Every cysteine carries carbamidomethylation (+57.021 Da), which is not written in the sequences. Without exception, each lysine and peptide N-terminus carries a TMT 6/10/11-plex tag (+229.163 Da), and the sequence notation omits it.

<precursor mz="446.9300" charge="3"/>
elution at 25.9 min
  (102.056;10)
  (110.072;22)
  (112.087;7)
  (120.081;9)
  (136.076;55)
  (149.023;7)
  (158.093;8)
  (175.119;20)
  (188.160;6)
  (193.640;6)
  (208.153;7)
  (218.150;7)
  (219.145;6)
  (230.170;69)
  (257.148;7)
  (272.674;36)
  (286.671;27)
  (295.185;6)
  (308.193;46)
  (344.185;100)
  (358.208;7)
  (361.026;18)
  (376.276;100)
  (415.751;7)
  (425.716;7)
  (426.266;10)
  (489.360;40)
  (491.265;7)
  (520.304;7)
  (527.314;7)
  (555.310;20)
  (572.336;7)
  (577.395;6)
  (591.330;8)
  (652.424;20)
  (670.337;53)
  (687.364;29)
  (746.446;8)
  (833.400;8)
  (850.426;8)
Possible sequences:
#1 RGEDYLK, very likely
Modified residues: only the fixed ones
Elemental formula: C54[13C]8H101N13[15N]2O17
Monoisotopic mass: 1337.7709 Da
Bond coverage: 5 of 6
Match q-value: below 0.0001
From protein: Kelch-like protein 22 (Klhl22, Q99JN2)
Observed mass: 1337.768 Da
Peaks accounted for:
- y1, 376.276
- y2, 489.360
- y3, 652.424
- b1(2+), 193.640
- b3, 572.336
- b3(2+), 286.671
- b4, 687.364
- b4(2+), 344.185
- b5, 850.426
- b5(2+), 425.716
- b2-NH3, 426.266
- b3-NH3, 555.310
- b4-NH3, 670.337
- b5-NH3, 833.400
- Imm-E, 102.056
- Imm-R-NH3, 112.087
- Imm-Y, 136.076
- cleaved tag, 230.170

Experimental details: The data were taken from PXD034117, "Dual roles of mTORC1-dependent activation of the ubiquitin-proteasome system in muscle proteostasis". The sample was sourced from Mus musculus. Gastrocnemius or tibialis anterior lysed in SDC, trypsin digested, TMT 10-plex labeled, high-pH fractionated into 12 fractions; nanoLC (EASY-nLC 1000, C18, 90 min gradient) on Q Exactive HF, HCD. Recorded for this sample: material: skeletal muscle. Cleaved with trypsin. Spectra from Q Exactive HF.